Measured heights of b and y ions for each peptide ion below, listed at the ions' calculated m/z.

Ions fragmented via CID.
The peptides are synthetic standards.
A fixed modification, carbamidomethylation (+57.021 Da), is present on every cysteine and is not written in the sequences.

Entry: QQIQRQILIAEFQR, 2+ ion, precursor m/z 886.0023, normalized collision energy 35
257.124	1	b2
303.178	7	y2
370.208	4	b3
448.259	3	b7^2
450.246	63	y3
495.293	2	y8^2
498.267	3	b4
504.801	6	b8^2
559.322	2	y9^2
561.343	8	b9^2
579.289	23	y4
596.862	8	b10^2
637.372	14	y10^2
650.326	61	y5
654.368	12	b5
661.383	3	b11^2
701.402	9	y11^2
757.944	10	y12^2
763.410	37	y6
782.427	13	b6
798.946	4	b13^2
821.973	8	y13^2
895.511	13	b7
989.578	28	y8
1008.595	27	b8
1117.636	49	y9
1121.679	59	b9
1192.716	30	b10
1273.738	1	y10
1321.759	100	b11
1401.796	1	y11
1468.827	12	b12
1514.880	1	y12
1596.886	37	b13

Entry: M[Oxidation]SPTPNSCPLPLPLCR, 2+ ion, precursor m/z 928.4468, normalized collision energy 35
332.127	2	b3
335.150	3	y2
433.175	5	b4
448.234	1	y3
483.284	1	y8^2
530.228	1	b5
545.286	76	y4
563.299	1	y9^2
644.271	2	b6
658.370	4	y5
712.363	23	y12^2
731.303	3	b7
755.423	74	y6
762.887	2	y13^2
811.413	100	y14^2
854.929	17	y15^2
868.507	3	y7
891.333	12	b8
965.560	46	y8
988.386	1	b9
1101.470	24	b10
1125.591	14	y9
1198.523	2	b11
1212.623	7	y10
1311.607	46	b12
1326.666	2	y11
1408.660	1	b13
1423.719	44	y12
1521.744	3	b14
1524.766	3	y13
1621.819	3	y14
1681.775	7	b15
1708.851	1	y15

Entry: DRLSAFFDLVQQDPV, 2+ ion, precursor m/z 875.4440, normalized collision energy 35
272.135	1	b2
330.166	9	y3
385.219	1	b3
419.216	1	b7^2
458.225	7	y4
472.251	5	b4
533.272	1	b9^2
543.289	9	b5
582.806	1	b10^2
586.283	23	y5
646.835	2	b11^2
685.352	12	y6
690.357	16	b6
710.865	5	b12^2
768.378	25	b13^2
798.436	8	y7
816.904	12	b14^2
817.930	10	y14^2
837.425	24	b7
913.463	7	y8
952.452	14	b8
1060.531	8	y9
1065.536	30	b9
1164.605	100	b10
1207.599	9	y10
1278.636	3	y11
1292.663	22	b11
1365.668	2	y12
1420.722	25	b12
1478.753	2	y13
1535.749	61	b13

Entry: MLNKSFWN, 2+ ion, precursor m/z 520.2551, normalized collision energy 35
244.138	2	b4^2
245.132	32	b2
319.140	15	y2
341.171	2	y5^2
359.175	8	b3
361.189	2	b6^2
454.228	21	b7^2
454.735	21	y7^2
466.208	8	y3
487.270	12	b4
553.241	6	y4
574.302	6	b5
681.336	13	y5
721.370	18	b6
795.378	100	y6
907.449	49	b7
908.462	39	y7

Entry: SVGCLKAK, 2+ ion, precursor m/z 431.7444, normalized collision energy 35
147.113	60	y1
187.108	26	b2
218.150	23	y2
230.168	6	y4^2
244.129	20	b3
310.183	3	y5^2
338.694	93	y6^2
346.245	21	y3
358.692	22	b7^2
388.228	26	y7^2
404.160	23	b4
459.329	3	y4
517.244	48	b5
619.360	100	y5
645.339	15	b6
676.381	46	y6
716.376	48	b7
775.449	1	y7

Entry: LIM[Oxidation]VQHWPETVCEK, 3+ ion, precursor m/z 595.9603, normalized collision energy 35
227.175	5	b2
268.131	1	y4^2
276.155	1	y2
318.655	1	y5^2
369.702	1	b6^2
374.211	5	b3
431.702	7	y7^2
436.186	2	y3
462.742	7	b7^2
473.279	3	b4
511.268	4	b8^2
524.742	5	y8^2
535.254	2	y4
575.789	6	b9^2
593.271	1	y9^2
601.338	1	b5
626.313	1	b10^2
636.302	5	y5
675.847	1	b11^2
706.835	20	y11^2
738.397	3	b6
765.345	4	y6
780.353	100	y12^2
820.384	1	b13^2
862.398	13	y7
924.476	3	b7
1021.529	1	b8
1048.477	1	y8
1150.571	1	b9
1251.619	1	b10
1412.663	1	y11

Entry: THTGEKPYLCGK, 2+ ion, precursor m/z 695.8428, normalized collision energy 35
204.134	4	y2
239.114	44	b2
340.162	15	b3
364.165	20	y3
369.186	1	y6^2
397.183	2	b4
433.234	2	y7^2
477.249	10	y4
497.755	3	y8^2
514.264	5	b9^2
526.226	22	b5
526.266	22	y9^2
576.790	43	y10^2
594.279	7	b10^2
622.790	28	b11^2
640.312	9	y5
645.319	18	y11^2
654.321	22	b6
737.365	69	y6
751.373	1	b7
865.460	32	y7
914.437	8	b8
994.503	7	y8
1027.521	23	b9
1051.524	70	y9
1152.572	100	y10
1187.551	12	b10
1244.573	17	b11

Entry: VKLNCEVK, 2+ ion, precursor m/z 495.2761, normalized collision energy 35
147.113	2	y1
228.152	14	b4^2
228.171	14	b2
246.181	16	y2
325.152	1	y5^2
341.255	4	b3
372.689	1	b6^2
375.224	1	y3
381.694	1	y6^2
422.223	1	b7^2
445.742	39	y7^2
455.298	1	b4
535.254	3	y4
615.328	1	b5
649.297	17	y5
744.371	27	b6
762.381	100	y6
843.439	11	b7
890.476	2	y7

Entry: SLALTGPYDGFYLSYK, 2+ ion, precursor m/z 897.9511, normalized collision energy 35
272.160	8	b3
310.176	5	y2
385.245	8	b4
397.208	15	y3
486.292	16	b5
496.740	1	y8^2
510.292	8	y4
543.314	10	b6
578.271	1	y9^2
626.798	2	y10^2
640.366	1	b7
655.309	5	y11^2
673.356	12	y5
705.832	13	y12^2
762.374	36	y13^2
797.893	27	y14^2
803.430	2	b8
820.424	2	y6
854.435	1	y15^2
877.445	14	y7
918.457	3	b9
975.478	1	b10
992.472	9	y8
1122.547	4	b11
1155.536	2	y9
1252.589	70	y10
1285.610	4	b12
1309.610	100	y11
1398.694	8	b13
1410.658	54	y12
1485.726	4	b14
1523.742	3	y13
1594.779	1	y14
1648.789	2	b15

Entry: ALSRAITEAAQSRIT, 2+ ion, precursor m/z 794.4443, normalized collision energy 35
233.150	1	y2
272.160	1	b3
357.219	1	b7^2
389.251	2	y3
428.262	10	b4
438.233	1	y8^2
457.259	3	b9^2
476.283	6	y4
492.777	1	b10^2
499.299	4	b5
545.299	1	y10^2
600.323	3	b12^2
604.341	7	y5
612.383	11	b6
658.868	5	y12^2
675.378	16	y6
678.373	100	b13^2
702.384	10	y13^2
713.430	10	b7
734.915	32	b14^2
746.416	52	y7
758.926	3	y14^2
842.473	47	b8
875.458	13	y8
913.510	17	b9
976.506	33	y9
984.547	20	b10
1089.590	17	y10
1112.606	16	b11
1160.627	28	y11
1199.638	5	b12
1316.728	1	y12
1355.739	1	b13
1403.760	1	y13
1468.823	1	b14

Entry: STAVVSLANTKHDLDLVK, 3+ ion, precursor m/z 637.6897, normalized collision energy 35
189.087	1	b2
246.181	1	y2
260.124	4	b3
294.192	1	y5^2
359.193	9	b4
359.265	9	y3
420.235	2	y7^2
458.261	3	b5
474.292	1	y4
484.282	1	y8^2
534.806	1	y9^2
545.293	1	b6
587.376	2	y5
591.828	5	y10^2
627.346	8	y11^2
658.377	1	b7
662.846	1	b13^2
683.888	9	y12^2
702.403	1	y6
719.388	1	b14^2
727.404	52	y13^2
729.414	1	b8
776.938	100	y14^2
826.473	40	y15^2
833.444	2	b16^2
839.462	3	y7
843.457	1	b9
912.515	1	y17^2
944.505	1	b10
967.557	1	y8
1068.605	1	y9
1072.600	1	b11
1182.648	1	y10
1209.659	1	b12
1253.685	1	y11
1324.686	1	b13
1366.769	1	y12
1453.801	1	y13

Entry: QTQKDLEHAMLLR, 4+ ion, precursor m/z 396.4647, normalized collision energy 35
175.119	17	y1
201.147	14	y3^2
230.114	3	b2
243.637	7	b4^2
266.667	11	y4^2
288.203	25	y2
301.151	4	b5^2
302.186	24	y5^2
327.498	1	b8^3
328.188	10	y8^3
357.693	5	b6^2
358.172	5	b3
366.531	29	y9^3
370.715	23	y6^2
394.857	1	b10^3
401.287	87	y3
409.229	46	y10^3
432.552	3	b11^3
435.237	81	y7^2
451.915	22	y11^3
470.247	8	b12^3
485.598	100	y12^3
486.267	15	b4
490.743	19	b8^2
491.779	68	y8^2
526.262	6	b9^2
532.328	47	y4
549.292	79	y9^2
591.782	4	b10^2
603.365	22	y5
613.340	1	y10^2
677.369	1	y11^2
740.424	2	y6
843.421	1	b7

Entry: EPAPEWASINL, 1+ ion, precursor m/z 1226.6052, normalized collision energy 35
395.193	9	b4
517.298	4	y5
524.235	6	b5
703.377	18	y6
710.314	21	b6
781.352	41	b7
832.420	35	y7
868.384	16	b8
929.473	100	y8
981.468	97	b9
1000.510	26	y9
1095.510	37	b10
1097.563	6	y10

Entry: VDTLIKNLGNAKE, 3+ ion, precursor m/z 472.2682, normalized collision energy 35
148.060	2	y1
174.100	1	y3^2
215.103	21	b2
231.121	1	y4^2
259.632	2	y5^2
276.155	1	y2
316.150	7	b3
316.174	7	y6^2
335.710	1	b6^2
347.193	3	y3
373.196	4	y7^2
392.732	2	b7^2
429.234	7	b4
449.274	5	b8^2
461.235	18	y4
477.785	2	b9^2
493.785	84	y9^2
518.257	35	y5
534.806	1	b10^2
542.318	7	b5
570.325	2	b11^2
600.851	100	y11^2
631.341	4	y6
634.372	5	b12^2
658.364	23	y12^2
670.413	1	b6
745.384	3	y7
784.456	3	b7
873.479	1	y8
897.540	1	b8
954.562	1	b9
986.563	1	y9
1068.605	1	b10
1139.642	1	b11